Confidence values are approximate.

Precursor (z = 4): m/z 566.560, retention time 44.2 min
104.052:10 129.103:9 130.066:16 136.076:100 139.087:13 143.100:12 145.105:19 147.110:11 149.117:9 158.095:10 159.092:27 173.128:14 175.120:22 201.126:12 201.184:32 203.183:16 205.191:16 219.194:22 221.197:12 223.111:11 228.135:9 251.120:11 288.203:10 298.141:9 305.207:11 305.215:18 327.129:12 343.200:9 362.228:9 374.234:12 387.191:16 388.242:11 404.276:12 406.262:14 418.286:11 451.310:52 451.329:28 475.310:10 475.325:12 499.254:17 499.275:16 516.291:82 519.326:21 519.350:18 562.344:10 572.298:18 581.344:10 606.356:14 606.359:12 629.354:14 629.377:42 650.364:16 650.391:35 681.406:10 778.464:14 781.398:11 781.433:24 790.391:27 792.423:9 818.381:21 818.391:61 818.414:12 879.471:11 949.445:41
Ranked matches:
* [iTRAQ8plex]-TLMMFVTVSGNPTEK[iTRAQ8plex]	99%
Mods: an iTRAQ 8-plex tag on the N-terminus and an iTRAQ 8-plex tag on K15
Monoisotopic mass: 2262.2213 Da
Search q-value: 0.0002
Organism: Felis catus
Order not fixed by the main ion series: F5-N11, T13-E14
Identified fragments: 451.31 [y1+]; 681.41 [y3+]; 778.46 [y4+]; 406.26 [b1+]; 519.35 [b2+]; 650.39 [b3+]; 781.43 [b4+]; 562.34 [y2-H2O+]; 104.05 [imm. M]; 305.22 [tag ion]

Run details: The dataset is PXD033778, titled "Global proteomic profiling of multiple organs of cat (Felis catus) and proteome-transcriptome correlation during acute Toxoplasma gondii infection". The sample was sourced from Felis catus. Conditions of this sample: time: 7 days post-infection. Digestion: trypsin. Acquired on TripleTOF 5600.